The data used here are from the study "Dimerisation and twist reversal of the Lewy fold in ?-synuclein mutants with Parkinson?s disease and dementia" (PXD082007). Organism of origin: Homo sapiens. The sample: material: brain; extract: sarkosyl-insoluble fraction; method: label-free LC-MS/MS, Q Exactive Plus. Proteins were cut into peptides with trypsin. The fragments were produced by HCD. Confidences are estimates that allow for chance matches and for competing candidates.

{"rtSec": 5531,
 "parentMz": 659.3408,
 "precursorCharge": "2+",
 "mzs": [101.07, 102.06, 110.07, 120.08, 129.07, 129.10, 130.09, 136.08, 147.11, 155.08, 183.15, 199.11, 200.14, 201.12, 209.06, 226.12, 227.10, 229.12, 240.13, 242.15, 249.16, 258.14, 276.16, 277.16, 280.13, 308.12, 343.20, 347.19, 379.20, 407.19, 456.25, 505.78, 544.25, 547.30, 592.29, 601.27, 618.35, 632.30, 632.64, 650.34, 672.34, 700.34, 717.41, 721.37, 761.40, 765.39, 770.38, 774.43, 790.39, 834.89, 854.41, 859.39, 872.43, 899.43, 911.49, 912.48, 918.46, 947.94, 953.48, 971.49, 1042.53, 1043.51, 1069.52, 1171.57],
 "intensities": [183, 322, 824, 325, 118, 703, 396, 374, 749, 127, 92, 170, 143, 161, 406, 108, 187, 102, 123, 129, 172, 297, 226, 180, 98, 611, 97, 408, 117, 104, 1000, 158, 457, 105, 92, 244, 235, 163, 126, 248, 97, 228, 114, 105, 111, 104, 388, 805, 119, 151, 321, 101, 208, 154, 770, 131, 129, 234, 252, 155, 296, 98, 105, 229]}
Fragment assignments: 102.06 [immonium E], 110.07 [immonium H], 129.10 [y1-H2O+], 130.09 [y1-NH3+], 147.11 [y1+], 201.12 [int. TV], 209.06 [b2+], 258.14 [y2-H2O+], 276.16 [y2+], 280.13 [a3+], 308.12 [b3+], 343.20 [int. ATVA], 347.19 [y3+], 407.19 [b4+], 456.25 [y9++], 505.78 [y10++], 544.25 [b5+], 547.30 [y5+], 601.27 [b6+], 618.35 [y6+], 650.34 [parent-H2O++], 672.34 [a7+], 700.34 [b7+], 717.41 [y7+], 774.43 [y8+], 854.41 [b9-H2O+], 872.43 [b9+], 911.49 [y9+], 953.48 [b10-H2O+], 971.49 [b10+], 1042.53 [b11+], 1171.57 [b12+]
Best match: EGVVHGVATVAEK with a sodium ion in place of a proton (+21.982 Da); the site is not settled
Match confidence: highly likely
Protein: Alpha-synuclein (SNCA, P37840); Protein positions: 46-58; Organism: Homo sapiens